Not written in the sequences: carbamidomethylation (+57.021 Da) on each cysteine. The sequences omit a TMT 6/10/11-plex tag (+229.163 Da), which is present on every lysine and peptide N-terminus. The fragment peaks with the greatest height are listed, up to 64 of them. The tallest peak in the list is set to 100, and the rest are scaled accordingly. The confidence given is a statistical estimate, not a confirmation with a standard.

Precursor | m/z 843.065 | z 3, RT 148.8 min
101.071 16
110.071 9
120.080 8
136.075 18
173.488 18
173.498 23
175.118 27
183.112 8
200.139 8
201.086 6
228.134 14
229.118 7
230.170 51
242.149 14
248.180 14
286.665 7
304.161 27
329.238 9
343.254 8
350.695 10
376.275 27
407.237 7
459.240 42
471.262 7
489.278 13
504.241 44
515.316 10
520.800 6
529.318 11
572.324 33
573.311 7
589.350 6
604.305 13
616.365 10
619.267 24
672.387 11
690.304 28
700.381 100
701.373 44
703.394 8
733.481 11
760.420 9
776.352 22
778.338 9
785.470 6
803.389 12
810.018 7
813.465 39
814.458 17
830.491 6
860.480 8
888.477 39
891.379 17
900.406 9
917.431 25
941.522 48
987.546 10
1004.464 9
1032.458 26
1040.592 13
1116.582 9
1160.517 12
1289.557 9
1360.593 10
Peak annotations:
101.07  imm Q
136.08  imm Y
175.12  y1
230.17  intact tag
329.24  b1
471.26  y4-H2O
489.28  y4
515.32  b2
604.31  y5
616.37  b3
703.39  b4
760.42  b5
776.35  y7
860.48  a6
888.48  b6
891.38  y8
987.55  b7
1004.46  y9
1116.58  b8
Candidate peptides: {"VWTSGQVEEYDLDGDDINSR": "99%"}
Modified residues: only the fixed ones | Chemical formula: C105[13C]4H164N27[15N]O41 | Calculated monoisotopic mass: 2526.1713 Da | Cleavages seen: 14 of 19 | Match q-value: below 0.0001 | Precursor neutral mass: 2526.173 Da
Another precursor seems to contribute: NDLQLQVQAEQDNLADAEER [z=3] - y2 304.16, b2 459.24, y4 504.24, b3 572.32, y5 619.27, y6 690.30, b4 700.38, y7 803.39, b5 813.47, y8 917.43, b6 941.52, y9 1032.46, b7 1040.59, y10 1160.52, y11 1289.56, y12 1360.59

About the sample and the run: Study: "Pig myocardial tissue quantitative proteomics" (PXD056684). Sample origin: Sus scrofa domesticus. Sample conditions: strain: Large White; material: myocardial tissue. The digesting enzyme was trypsin. Setup: Orbitrap Fusion, HCD.